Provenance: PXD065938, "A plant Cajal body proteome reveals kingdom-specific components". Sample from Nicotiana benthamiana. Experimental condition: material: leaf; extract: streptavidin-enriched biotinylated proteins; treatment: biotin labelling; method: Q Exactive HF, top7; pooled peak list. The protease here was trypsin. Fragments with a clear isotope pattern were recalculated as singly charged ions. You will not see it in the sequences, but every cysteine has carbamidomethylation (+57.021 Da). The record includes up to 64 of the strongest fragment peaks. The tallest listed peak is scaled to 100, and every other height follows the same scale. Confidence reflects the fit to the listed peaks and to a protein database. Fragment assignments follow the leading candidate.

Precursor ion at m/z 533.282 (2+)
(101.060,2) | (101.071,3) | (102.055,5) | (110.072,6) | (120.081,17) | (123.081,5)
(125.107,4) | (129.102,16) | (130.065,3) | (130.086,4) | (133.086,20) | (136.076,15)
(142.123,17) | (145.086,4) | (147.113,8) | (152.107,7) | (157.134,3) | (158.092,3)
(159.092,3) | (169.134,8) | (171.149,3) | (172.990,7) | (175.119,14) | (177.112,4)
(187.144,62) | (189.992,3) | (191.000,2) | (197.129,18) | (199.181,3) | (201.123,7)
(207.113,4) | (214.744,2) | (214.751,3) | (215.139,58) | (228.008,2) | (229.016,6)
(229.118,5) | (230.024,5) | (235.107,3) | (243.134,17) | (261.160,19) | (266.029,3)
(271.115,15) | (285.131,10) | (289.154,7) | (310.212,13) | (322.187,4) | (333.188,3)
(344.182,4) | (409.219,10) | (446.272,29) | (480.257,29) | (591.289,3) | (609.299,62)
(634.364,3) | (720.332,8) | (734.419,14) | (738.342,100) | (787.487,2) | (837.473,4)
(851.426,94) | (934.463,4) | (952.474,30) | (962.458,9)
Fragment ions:
175.119 y1
322.187 y2
409.219 y3
480.257 y4
609.299 y5
738.342 y6
851.426 y7
952.474 y8
215.139 b2
158.092 y1-NH3
591.289 y5-H2O
720.332 y6-H2O
934.463 y8-H2O
197.129 b2-H2O
310.212 b3-H2O
187.144 a2
207.113 int. SF-CO
235.107 int. SF
243.134 int. IE
344.182 int. TIE
102.055 imm. E
120.081 imm. F
Putative peptide: LTIEEASFR
Conf.: 99%
Competing matches: none close
Mods: none
Calculated mass: 1064.5502 Da
Matched intensity: 65%
Bond coverage: 8 of 8
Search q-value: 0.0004
Neutral mass: 1064.549 Da